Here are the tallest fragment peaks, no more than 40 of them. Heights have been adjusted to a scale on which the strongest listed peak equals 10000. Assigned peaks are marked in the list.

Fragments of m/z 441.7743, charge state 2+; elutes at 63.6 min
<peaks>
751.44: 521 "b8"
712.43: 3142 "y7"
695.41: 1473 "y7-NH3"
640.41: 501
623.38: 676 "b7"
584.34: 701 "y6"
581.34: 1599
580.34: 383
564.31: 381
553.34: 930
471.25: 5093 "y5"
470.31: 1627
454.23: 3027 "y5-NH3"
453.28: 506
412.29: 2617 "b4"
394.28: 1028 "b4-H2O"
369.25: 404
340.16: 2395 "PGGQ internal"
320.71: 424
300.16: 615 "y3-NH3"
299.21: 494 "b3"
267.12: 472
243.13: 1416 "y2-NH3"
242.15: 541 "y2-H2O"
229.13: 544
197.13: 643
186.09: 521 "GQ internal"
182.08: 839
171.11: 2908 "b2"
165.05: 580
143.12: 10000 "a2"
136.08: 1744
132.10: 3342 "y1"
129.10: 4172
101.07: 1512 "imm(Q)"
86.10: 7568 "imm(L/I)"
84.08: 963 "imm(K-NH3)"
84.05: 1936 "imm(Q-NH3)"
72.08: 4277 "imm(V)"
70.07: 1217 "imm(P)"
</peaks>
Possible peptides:
  AVKLPGGQL - very likely, 95%
Modified residues: none
Formula: C40H71N11O11
Theoretical neutral mass: 881.5335 Da
Backbone bonds with an ion: 5 of 8
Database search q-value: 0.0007
Protein's organism: Homo sapiens
Order not shown by the fragments: A1-V2, P5-G7

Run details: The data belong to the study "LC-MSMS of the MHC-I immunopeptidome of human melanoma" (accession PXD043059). Sampled organism(s): Homo sapiens. Sample conditions: extract: MHC class I immunoprecipitated peptides. Was there a digestion step? No, the peptides were measured without protease treatment. The mass spectrometer was orbitrap.